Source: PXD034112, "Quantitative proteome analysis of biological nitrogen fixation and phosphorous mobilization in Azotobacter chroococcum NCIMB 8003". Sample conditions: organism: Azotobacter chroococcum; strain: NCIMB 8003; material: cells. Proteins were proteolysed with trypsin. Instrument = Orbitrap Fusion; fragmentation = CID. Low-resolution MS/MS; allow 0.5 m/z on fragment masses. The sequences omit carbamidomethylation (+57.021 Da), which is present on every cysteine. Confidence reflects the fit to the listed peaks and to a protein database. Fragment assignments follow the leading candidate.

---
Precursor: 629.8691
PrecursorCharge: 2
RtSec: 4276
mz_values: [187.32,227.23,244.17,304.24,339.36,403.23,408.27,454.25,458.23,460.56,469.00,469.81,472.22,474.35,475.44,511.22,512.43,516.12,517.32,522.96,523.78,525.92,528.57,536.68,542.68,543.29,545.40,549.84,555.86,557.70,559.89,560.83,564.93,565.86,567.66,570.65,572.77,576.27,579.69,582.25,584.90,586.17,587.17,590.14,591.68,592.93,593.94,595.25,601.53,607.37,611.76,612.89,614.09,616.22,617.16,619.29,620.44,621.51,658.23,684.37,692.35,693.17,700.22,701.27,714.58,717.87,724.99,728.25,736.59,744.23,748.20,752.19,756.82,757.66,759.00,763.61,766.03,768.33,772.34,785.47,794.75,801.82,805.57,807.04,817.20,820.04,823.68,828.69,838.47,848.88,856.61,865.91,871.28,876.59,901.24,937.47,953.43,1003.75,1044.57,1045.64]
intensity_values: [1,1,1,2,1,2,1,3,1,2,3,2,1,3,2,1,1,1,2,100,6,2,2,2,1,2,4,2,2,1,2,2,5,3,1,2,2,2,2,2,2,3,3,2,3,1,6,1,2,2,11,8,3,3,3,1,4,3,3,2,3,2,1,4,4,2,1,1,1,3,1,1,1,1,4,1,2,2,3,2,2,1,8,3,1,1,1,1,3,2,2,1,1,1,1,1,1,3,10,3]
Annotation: 403.23 -> y3 +VER, 474.35 -> y4 +A, 545.40 -> y5 +A, 805.57 -> y7 +FL, 1044.57 -> y10 +PAA, 522.96 -> y10++, 454.25 -> b5, 601.53 -> b6 +F, 714.58 -> b7 +L, 856.61 -> b9 +AA, 838.47 -> b9-H2O, 1045.64 -> y10 isotope
Proposed sequence: TLPAAFLAAVER
Conf.: 99%
Chemical formula: C58H95N15O16
Calculated mass: 1257.7081 Da
Precursor mass error: +12.3 ppm
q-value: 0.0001
Measured neutral mass: 1257.724 Da
Stretches of unproven order: T1-L2, P3-A5, V10-R12